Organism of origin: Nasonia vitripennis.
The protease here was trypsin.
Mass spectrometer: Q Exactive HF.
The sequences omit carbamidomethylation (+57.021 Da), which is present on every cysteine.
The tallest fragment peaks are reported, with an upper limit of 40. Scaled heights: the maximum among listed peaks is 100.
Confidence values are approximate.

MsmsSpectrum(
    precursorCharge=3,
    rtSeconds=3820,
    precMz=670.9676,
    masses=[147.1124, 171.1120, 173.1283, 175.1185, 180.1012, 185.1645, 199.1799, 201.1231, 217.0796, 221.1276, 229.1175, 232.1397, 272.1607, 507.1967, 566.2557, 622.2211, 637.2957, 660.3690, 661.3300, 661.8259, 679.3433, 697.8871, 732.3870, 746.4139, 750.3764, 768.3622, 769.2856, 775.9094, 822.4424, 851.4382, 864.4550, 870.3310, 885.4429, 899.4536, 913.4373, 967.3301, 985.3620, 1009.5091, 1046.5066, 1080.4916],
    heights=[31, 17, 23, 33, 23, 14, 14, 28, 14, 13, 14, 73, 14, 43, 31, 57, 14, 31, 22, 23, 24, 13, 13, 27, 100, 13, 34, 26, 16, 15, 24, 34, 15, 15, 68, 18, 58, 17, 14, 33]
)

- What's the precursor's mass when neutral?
  2009.881 Da, which is the difference m/z − 1.00728 multiplied by 3.

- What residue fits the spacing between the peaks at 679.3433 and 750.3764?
  gap=71.0331; residue=alanine (A); residue mass=71.0371

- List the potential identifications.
  LAHEDIAYIDTFDCN[+0.9840]GR
Probability correct: 0.99

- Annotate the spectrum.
  175.1185 y1, 201.1231 int(DI-CO), 217.0796 int(DT), 229.1175 int(DI), 232.1397 y2, 507.1967 y4, 566.2557 b5, 622.2211 y5, 661.3300 b6-H2O, 679.3433 b6, 750.3764 b7, 769.2856 y6, 870.3310 y7, 885.4429 a8, 913.4373 b8, 985.3620 y8

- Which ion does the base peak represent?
  The m/z 750.3764 peak is b7, meaning the first 7 residues (LAHEDIA), charge 1+.

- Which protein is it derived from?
  NADP-dependent oxidoreductase domain-containing protein (A0A7M6UVA9), residues 283 to 299.

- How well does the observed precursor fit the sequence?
  Compared with the calculated m/z (670.9669), the error amounts to +1.0 ppm.